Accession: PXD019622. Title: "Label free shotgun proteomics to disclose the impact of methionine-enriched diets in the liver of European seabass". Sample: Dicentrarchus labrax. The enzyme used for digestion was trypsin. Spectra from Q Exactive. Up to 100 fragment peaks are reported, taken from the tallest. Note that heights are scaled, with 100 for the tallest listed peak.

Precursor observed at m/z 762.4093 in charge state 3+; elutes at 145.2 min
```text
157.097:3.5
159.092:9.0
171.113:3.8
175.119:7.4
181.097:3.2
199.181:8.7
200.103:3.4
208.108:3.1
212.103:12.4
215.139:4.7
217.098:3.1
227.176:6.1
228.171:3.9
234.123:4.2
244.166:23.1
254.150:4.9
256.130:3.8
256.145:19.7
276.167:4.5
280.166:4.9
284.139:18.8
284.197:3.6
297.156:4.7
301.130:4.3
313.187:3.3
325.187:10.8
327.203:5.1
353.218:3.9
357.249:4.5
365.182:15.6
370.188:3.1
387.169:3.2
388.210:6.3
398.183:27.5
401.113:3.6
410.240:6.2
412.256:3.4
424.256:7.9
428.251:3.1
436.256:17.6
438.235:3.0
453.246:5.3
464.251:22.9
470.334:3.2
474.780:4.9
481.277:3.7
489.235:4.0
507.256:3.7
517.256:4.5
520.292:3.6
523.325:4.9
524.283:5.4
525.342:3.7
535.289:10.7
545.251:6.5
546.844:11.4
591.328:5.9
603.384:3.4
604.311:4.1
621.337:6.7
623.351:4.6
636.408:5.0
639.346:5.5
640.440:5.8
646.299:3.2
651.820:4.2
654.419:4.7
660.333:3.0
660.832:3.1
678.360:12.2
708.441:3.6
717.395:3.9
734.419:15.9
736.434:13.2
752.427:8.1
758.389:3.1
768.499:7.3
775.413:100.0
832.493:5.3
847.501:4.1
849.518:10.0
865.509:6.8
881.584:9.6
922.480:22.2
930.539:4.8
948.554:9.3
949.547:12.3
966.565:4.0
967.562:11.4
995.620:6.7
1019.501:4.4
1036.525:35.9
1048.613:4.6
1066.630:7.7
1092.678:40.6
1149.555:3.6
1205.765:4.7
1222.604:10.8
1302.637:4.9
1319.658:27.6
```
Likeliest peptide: QPVGVASIITPWNFPSAMITR 99%
Mods: none | Calculated mass: 2284.2038 Da | Precursor mass error: +1.0 ppm | Intensity explained: 60% | Backbone bonds with an ion: 15 of 20 | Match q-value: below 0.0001 | Source protein: Succinate-semialdehyde dehydrogenase (aldh5a1, A0A8P4K9X8)
Fragment assignments: 175.119 = y1; 276.167 = y2; 520.292 = y4; 591.328 = y5; 678.360 = y6; 775.413 = y7; 388.210 = y7(2+); 922.480 = y8; 1036.525 = y9; 1222.604 = y10; 1319.658 = y11; 660.333 = y11(2+); 325.187 = b3; 481.277 = b5; 639.346 = b7; 752.427 = b8; 865.509 = b9; 966.565 = b10; 758.389 = y7-NH3; 1019.501 = y9-NH3; 1302.637 = y11-NH3; 651.820 = y11-NH3(2+); 208.108 = b2-H2O; 365.182 = b4-NH3; 464.251 = b5-NH3; 535.289 = b6-NH3; 621.337 = b7-H2O; 734.419 = b8-H2O; 847.501 = b9-H2O; 948.554 = b10-H2O; 157.097 = internal VG; 171.113 = internal VA; 199.181 = internal II-CO; 215.139 = internal IT; 227.176 = internal II; 254.150 = internal PVG; 256.130 = internal PSA; 256.145 = internal PW-CO; 284.139 = internal PW; 301.130 = internal WN; 327.203 = internal VGVA; 353.218 = internal PVGV; 387.169 = internal PSAM; 398.183 = internal PWN; 424.256 = internal PVGVA; 545.251 = internal PWNF; 159.092 = immonium W; 660.832 = y11(2+) iso1